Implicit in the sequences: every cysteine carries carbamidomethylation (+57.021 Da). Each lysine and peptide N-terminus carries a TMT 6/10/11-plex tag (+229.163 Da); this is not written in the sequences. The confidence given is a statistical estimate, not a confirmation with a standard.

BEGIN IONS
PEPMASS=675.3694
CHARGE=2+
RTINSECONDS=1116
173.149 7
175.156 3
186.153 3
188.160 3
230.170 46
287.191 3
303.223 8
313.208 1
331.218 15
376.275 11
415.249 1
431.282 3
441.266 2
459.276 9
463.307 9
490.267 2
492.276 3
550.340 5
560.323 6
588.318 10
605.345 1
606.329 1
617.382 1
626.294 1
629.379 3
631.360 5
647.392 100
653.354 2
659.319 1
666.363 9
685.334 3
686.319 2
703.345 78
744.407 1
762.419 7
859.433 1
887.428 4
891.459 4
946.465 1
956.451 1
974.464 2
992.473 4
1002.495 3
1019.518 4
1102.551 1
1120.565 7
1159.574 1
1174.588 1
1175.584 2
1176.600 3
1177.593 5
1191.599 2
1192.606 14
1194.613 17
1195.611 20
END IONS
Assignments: 376.275 (y1 +K); 463.307 (y2 +S); 550.340 (y3 +S); 647.392 (y4 +P); 762.419 (y5 +D); 891.459 (y6 +E); 1019.518 (y7 +Q); 331.218 (b1 +T); 459.276 (b2 +Q); 588.318 (b3 +E); 703.345 (b4 +D); 887.428 (b6 +PS); 974.464 (b7 +S); 629.379 (y4-H2O); 744.407 (y5-H2O); 1002.495 (y7-NH3); 441.266 (b2-H2O); 685.334 (b4-H2O); 686.319 (b4-NH3); 956.451 (b7-H2O); 303.223 (a1); 431.282 (a2); 560.323 (a3); 859.433 (a6); 946.465 (a7); 666.363 (parent-H2O++); 230.170 (whole tag)
Top candidate: TQEDPSSK, probability 99%
Modifications: only the fixed ones
Chemical formula: C51[13C]8H98N12[15N]2O21
Theoretical neutral mass: 1348.7240 Da
Share of listed intensity explained: 75%
Protein's organism: Rattus norvegicus
Residues the ladder does not order: none

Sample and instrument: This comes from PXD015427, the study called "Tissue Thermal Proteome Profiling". The sample material stems from Rattus norvegicus. Digestion protease: trypsin. Instrument used: Q Exactive. Fragmentation used: HCD.